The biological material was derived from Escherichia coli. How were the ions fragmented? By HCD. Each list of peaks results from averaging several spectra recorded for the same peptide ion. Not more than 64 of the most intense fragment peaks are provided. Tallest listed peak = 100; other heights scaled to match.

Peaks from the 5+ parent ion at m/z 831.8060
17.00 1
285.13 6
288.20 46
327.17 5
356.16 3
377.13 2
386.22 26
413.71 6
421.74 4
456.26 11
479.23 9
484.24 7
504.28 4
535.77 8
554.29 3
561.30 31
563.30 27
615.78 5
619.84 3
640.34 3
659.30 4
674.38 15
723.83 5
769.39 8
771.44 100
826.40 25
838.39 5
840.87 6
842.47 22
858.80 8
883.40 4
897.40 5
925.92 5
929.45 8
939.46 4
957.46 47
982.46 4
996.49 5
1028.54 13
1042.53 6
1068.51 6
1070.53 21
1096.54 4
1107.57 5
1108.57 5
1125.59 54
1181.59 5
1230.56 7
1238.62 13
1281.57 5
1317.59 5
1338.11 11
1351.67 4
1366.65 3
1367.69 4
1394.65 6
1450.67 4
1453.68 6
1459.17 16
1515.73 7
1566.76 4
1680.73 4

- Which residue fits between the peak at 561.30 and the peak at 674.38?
  That is a gap of 113.08, so it matches leucine or isoleucine (L/I) (residue mass 113.08).

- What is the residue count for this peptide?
  39 amino acid residues.

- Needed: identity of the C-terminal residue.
  R, that is, arginine.

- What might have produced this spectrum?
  {"LRGEPSEGMLC[Carbamidomethyl]SFSELGISDDHSGIIELPADAPIGTDIR": "confident, 99%"}

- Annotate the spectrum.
  y2 288.20; y4 504.28; y5 561.30; y6 674.38; y7 771.44; y7(2+) 386.22; y8 842.47; y8(2+) 421.74; y10 1028.54; y11 1125.59; y11(2+) 563.30; y12(2+) 619.84; y21(2+) 1096.54; y23(2+) 1181.59; b4 456.26; b6 640.34; b7 769.39; b8 826.40; b8(2+) 413.71; b9(2+) 479.23; b10 1070.53; b10(2+) 535.77; b11 1230.56; b11(2+) 615.78; b12 1317.59; b12(2+) 659.30; b15 1680.73; b15(2+) 840.87; b16(2+) 897.40; b17(2+) 925.92; b18(2+) 982.46; b24(2+) 1281.57; b25(2+) 1338.11; b26(2+) 1394.65; b27(2+) 1459.17; y11-H2O 1107.57; y11-NH3 1108.57; y11-H2O(2+) 554.29; b13-H2O(2+) 723.83; b27-NH3(2+) 1450.67; a10 1042.53; internal PIGTD 484.24